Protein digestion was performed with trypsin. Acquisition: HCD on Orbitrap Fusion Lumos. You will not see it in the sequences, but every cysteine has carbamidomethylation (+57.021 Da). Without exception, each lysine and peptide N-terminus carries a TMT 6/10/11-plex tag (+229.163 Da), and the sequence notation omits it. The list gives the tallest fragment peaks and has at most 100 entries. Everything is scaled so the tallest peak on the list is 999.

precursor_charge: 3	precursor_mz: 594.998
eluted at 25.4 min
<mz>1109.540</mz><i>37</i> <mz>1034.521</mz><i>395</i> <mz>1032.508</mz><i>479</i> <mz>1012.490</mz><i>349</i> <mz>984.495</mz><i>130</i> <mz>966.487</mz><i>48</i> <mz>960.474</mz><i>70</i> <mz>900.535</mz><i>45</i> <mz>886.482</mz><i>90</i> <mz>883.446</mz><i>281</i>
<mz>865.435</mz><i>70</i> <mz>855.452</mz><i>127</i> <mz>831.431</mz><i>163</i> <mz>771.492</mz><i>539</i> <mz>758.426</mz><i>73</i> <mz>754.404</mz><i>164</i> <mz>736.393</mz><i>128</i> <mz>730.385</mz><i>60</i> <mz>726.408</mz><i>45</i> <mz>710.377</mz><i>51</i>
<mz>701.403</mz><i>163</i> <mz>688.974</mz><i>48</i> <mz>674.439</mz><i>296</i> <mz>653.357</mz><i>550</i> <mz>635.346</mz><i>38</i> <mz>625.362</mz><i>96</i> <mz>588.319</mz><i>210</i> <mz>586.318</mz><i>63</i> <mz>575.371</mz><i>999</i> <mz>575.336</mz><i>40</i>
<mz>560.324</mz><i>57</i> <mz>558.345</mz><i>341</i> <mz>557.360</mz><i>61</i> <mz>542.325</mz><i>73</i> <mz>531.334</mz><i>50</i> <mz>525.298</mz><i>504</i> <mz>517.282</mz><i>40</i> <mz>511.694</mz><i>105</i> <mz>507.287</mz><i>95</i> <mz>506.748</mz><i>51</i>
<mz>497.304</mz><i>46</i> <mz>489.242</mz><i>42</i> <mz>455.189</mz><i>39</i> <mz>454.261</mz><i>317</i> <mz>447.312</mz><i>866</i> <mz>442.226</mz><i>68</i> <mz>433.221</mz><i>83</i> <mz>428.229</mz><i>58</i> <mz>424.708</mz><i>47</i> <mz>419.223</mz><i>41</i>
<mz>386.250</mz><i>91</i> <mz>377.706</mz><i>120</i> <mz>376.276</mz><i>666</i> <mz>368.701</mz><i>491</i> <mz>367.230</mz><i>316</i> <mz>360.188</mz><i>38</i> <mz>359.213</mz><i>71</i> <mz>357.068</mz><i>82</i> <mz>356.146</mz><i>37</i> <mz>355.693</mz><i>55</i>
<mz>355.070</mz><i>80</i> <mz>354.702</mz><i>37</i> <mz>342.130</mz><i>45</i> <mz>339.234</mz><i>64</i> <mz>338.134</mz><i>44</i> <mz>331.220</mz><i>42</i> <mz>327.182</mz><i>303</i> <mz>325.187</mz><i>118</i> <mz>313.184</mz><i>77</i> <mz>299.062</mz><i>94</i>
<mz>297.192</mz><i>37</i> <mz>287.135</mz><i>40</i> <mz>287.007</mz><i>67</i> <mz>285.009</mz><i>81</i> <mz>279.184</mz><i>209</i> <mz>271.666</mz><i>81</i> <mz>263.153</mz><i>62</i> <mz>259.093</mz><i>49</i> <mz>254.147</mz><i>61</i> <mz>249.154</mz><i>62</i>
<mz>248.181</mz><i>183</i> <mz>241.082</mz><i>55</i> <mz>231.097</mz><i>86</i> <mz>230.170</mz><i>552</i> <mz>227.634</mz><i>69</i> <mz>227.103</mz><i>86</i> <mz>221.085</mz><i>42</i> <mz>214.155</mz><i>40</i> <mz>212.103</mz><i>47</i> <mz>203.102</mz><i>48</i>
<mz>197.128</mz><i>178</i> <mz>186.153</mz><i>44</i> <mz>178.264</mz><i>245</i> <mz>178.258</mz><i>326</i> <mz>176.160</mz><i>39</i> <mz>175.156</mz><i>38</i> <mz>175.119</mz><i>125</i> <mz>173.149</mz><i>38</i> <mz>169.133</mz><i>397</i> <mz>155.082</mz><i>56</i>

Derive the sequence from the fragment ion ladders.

The precursor sits at m/z 594.998 with charge 3+, so the neutral mass is 1781.972 Da.

The y series is read from the C-terminus and starts from water plus a proton (19.018):
y1 376.276: +357.258 = K(+229.16)
y2 447.312: +71.036 = A
y3 575.371: +128.059 = Q
y4 674.439: +99.068 = V
y5 771.492: +97.053 = P
y6 900.535: +129.043 = E
Remainder from the last y ion to MH+: 882.44 = an unresolved gap

Starting from a proton (1.007), the b series reads from the N-terminus:
b1 367.230: +366.223 = H with the terminal +229.16
b2 454.261: +87.031 = S
b3 525.298: +71.037 = A
b4 653.357: +128.059 = Q
b5 754.404: +101.047 = T
b6 883.446: +129.042 = E
b7 1012.490: +129.044 = E
b8 1109.540: +97.050 = P

Sequence matched: HSAQTEEPVQAK (theoretical mass 1781.968 Da).

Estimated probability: 0.99
Explained peaks:
169.13 internal PV-CO
197.13 internal PV
203.10 internal TE-CO
227.10 internal EP
227.63 b2++
230.17 whole tag
231.10 internal TE
241.08 internal EE-H2O
254.15 b3-H2O++
259.09 internal EE
263.15 b3++
287.14 internal SAQ
325.19 internal PVQ
327.18 b4++
338.13 internal EEP-H2O
339.23 a1
356.15 internal EEP
367.23 b1
368.70 b5-H2O++
376.28 y1
377.71 b5++
386.25 y5++
433.22 b6-H2O++
442.23 b6++
447.31 y2
454.26 b2
497.30 a3
506.75 b7++
507.29 b3-H2O
525.30 b3
557.36 y3-H2O
558.35 y3-NH3
575.37 y3
625.36 a4
635.35 b4-H2O
653.36 b4
674.44 y4
726.41 a5
736.39 b5-H2O
754.40 b5
771.49 y5
855.45 a6
865.44 b6-H2O
883.45 b6
900.54 y6
984.50 a7
1012.49 b7
1109.54 b8
Probable second peptide in the scan: ETGAIGQER, 2+, precursor 595.32. Ions: y1 175.12, y4 489.24, b3 517.28, b4 588.32, b5 701.40, y7 730.39, b6 758.43, y8 831.43, b7 886.48